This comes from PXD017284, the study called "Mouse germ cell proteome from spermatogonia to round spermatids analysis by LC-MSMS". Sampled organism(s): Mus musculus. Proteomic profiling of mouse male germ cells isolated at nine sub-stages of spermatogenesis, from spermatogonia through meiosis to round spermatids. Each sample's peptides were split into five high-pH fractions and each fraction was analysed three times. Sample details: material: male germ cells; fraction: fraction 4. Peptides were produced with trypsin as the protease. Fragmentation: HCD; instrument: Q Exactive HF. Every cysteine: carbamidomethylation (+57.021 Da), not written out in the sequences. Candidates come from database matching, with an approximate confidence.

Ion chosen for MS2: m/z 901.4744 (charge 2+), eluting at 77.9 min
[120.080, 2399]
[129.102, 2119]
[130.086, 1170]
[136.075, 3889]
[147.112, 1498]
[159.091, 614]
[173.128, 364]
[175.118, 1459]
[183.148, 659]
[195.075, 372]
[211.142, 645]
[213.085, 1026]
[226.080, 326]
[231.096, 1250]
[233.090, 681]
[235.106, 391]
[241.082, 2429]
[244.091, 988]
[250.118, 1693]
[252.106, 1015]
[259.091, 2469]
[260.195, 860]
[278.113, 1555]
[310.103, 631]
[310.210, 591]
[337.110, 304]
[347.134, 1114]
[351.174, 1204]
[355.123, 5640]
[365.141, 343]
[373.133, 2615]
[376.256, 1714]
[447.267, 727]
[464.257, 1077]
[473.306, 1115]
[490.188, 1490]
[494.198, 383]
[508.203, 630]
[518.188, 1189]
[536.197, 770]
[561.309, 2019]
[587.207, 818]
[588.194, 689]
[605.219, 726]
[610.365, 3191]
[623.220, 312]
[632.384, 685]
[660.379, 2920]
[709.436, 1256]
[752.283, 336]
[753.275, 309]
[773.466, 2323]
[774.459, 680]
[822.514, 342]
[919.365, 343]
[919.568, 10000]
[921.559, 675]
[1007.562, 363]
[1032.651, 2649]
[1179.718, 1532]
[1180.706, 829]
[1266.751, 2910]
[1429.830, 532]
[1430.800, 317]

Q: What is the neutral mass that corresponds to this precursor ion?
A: The calculation (m/z − 1.00728) × 2 returns 1800.934 Da.

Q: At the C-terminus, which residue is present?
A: It is lysine (K).

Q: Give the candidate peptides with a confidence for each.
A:
  EENYSFLPLVHNVIK (confidence 99%)

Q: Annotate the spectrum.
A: 120.080 [Imm-F], 129.102 [y1-H2O], 130.086 [y1-NH3], 136.075 [Imm-Y], 147.112 [y1], 183.148 [int LP-CO], 211.142 [int LP], 226.080 [int EN-H2O], 231.096 [a2], 235.106 [int SF], 241.082 [b2-H2O], 244.091 [int EN], 250.118 [int NY-CO], 252.106 [int HN], 259.091 [b2], 260.195 [y2], 278.113 [int NY], 310.210 [int PLV], 347.134 [int NYS-H2O], 351.174 [int VHN], 355.123 [b3-H2O], 365.141 [int NYS], 373.133 [b3], 447.267 [int PLVH], 464.257 [int LVHN], 473.306 [y4], 508.203 [a4], 518.188 [b4-H2O], 536.197 [b4], 561.309 [int PLVHN], 605.219 [b5-H2O], 610.365 [y5], 660.379 [int PLVHNV], 709.436 [y6], 752.283 [b6-H2O], 753.275 [b6-NH3], 822.514 [y7], 919.568 [y8], 1032.651 [y9], 1179.718 [y10], 1266.751 [y11]

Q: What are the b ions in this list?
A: b2, b3 and b4.

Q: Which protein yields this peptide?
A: Mediator of RNA polymerase II transcription subunit 9 (Med9, Q8VCS6), residues 56 to 70.

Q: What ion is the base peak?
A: What appears at m/z 919.568 is y8, namely the last 8 residues (PLVHNVIK), charge 1+.

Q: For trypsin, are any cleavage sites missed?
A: Zero.